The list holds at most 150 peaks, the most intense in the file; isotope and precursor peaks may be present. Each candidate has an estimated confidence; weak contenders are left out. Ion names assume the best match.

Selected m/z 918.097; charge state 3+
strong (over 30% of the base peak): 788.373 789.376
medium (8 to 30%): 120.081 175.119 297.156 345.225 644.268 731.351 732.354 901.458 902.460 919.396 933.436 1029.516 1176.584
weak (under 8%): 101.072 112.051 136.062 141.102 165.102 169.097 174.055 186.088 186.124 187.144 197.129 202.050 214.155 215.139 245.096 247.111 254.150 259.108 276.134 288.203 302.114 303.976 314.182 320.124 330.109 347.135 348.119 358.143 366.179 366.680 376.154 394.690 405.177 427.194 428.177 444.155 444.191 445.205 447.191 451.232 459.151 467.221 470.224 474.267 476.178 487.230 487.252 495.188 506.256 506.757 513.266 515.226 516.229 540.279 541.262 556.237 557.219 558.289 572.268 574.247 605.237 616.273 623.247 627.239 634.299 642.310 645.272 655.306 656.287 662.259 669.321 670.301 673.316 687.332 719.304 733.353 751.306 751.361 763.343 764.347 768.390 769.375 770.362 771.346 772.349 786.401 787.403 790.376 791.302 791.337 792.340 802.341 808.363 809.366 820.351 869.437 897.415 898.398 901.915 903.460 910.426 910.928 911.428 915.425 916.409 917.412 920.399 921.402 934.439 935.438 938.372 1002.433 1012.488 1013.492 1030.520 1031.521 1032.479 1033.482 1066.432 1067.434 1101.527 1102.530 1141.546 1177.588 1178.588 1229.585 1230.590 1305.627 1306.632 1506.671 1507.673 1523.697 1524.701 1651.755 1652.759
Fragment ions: 175.119 (y1), 288.203 (y2), 345.225 (y3), 474.267 (y4), 634.299 (y5), 731.351 (y6), 366.179 (y6++), 788.373 (y7), 394.690 (y7++), 901.458 (y8), 451.232 (y8++), 1029.516 (y9), 1176.584 (y10), 1305.627 (y11), 1523.697 (y12), 1651.755 (y13), 910.426 (y15++), 215.139 (b2), 487.252 (b5), 558.289 (b6), 687.332 (b7), 786.401 (b8), 933.436 (b9), 1101.527 (b11), 1229.585 (b12), 770.362 (y7-H2O), 771.346 (y7-NH3), 506.256 (y9-H2O++), 1506.671 (y12-NH3), 901.915 (y15-NH3++), 197.129 (b2-H2O), 254.150 (b3-H2O), 470.224 (b5-NH3), 540.279 (b6-H2O), 541.262 (b6-NH3), 669.321 (b7-H2O), 670.301 (b7-NH3), 768.390 (b8-H2O), 769.375 (b8-NH3), 869.437 (b9-CH4SO), 915.425 (b9-H2O), 916.409 (b9-NH3), 187.144 (a2), 141.102 (int(PA-CO)), 169.097 (int(PA)), 186.088 (int(NA)), 245.096 (int(M[Oxidation]P)), 247.111 (int(VM[Oxidation])), 276.134 (int(FQ)), 297.156 (int(PAQ)), 320.124 (int(W[Dioxidation]E-CO)), 330.109 (int(W[Dioxidation]E-H2O)), 347.135 (int(QW[Dioxidation])), 348.119 (int(W[Dioxidation]E)), 358.143 (int(EVM[Oxidation]-H2O)), 376.154 (int(EVM[Oxidation])), 405.177 (int(EFQ)), 444.155 (int(GPC[Carbamidomethyl]E)), 444.191 (int(M[Oxidation]PAQ)), 447.191 (int(AEVM[Oxidation])), 476.178 (int(QW[Dioxidation]E)), 495.188 (int(W[Dioxidation]EF)), 515.226 (int(PAQW[Dioxidation])), 623.247 (int(QW[Dioxidation]EF)), 644.268 (int(PAQW[Dioxidation]E)), 791.337 (int(PAQW[Dioxidation]EF)), 101.072 (imm(Q)), 120.081 (imm(F)), 366.680 (y6++ isotope), 506.757 (y9-H2O++ isotope), 516.229 (int(PAQW[Dioxidation]) isotope), 645.272 (int(PAQW[Dioxidation]E) isotope), 732.354 (y6 isotope), 733.353 (y6 2nd isotope), 772.349 (y7-NH3 isotope), 787.403 (b8 isotope), 789.376 (y7 isotope), 790.376 (y7 2nd isotope), 792.340 (int(PAQW[Dioxidation]EF) isotope), 902.460 (y8 isotope), 903.460 (y8 2nd isotope), 910.928 (y15++ isotope), 911.428 (y15++ 2nd isotope), 917.412 (b9-NH3 isotope), 934.439 (b9 isotope), 935.438 (b9 2nd isotope), 1030.520 (y9 isotope), 1031.521 (y9 2nd isotope), 1102.530 (b11 isotope), 1177.588 (y10 isotope), 1178.588 (y10 2nd isotope), 1230.590 (b12 isotope), 1306.632 (y11 isotope), 1507.673 (y12-NH3 isotope), 1524.701 (y12 isotope), 1652.759 (y13 isotope)
First choice: ITGTNAEVM[Oxidation]PAQW[Dioxidation]EFQIGPC[Carbamidomethyl]EGIR (0.90)
Calculated mass: 2751.2633 Da
Explained intensity: 83%
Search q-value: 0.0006
Species: Mus musculus

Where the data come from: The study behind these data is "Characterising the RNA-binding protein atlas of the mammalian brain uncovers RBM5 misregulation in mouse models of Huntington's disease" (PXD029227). Source organism: Mus musculus. Sample conditions: material: brain hemisphere dissociated cells; genotype: wild type (R6/2 littermate); treatment: UV cross-linked (254 nm); extract: oligo(dT) pull-down of RNA-bound peptides; method: Q Exactive HF, C18 nanoLC, DDA. Proteins were proteolysed with trypsin. Note that fragmentation was by HCD.